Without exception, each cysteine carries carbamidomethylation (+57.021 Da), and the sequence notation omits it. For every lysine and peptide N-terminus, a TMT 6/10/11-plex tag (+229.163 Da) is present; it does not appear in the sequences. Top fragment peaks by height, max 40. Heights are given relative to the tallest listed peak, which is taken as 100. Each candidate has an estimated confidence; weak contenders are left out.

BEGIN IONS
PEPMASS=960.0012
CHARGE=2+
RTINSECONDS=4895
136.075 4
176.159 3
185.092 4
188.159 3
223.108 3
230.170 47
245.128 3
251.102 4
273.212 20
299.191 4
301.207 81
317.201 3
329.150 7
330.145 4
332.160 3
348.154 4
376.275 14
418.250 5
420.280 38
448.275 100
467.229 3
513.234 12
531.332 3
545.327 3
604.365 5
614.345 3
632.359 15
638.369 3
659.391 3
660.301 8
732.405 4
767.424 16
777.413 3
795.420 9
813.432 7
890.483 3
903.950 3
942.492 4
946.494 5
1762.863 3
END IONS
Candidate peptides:
#1 STLSNWAYEFDK - strong
PTMs: only the fixed ones; Backbone bonds with an ion: 6 of 11; Order not fixed by the main ion series: S4-N5, W6-E9, F10-D11
What each peak is: {"136.075": "imm(Y)", "230.170": "whole tag", "317.201": "b1", "376.275": "y1", "418.250": "b2", "531.332": "b3", "638.369": "y3", "732.405": "b5"}

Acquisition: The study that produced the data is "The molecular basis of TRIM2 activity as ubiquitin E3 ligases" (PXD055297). The study covers Homo sapiens and Mus musculus. Digestion of the proteins employed trypsin. The technique used to fragment the peptides was HCD.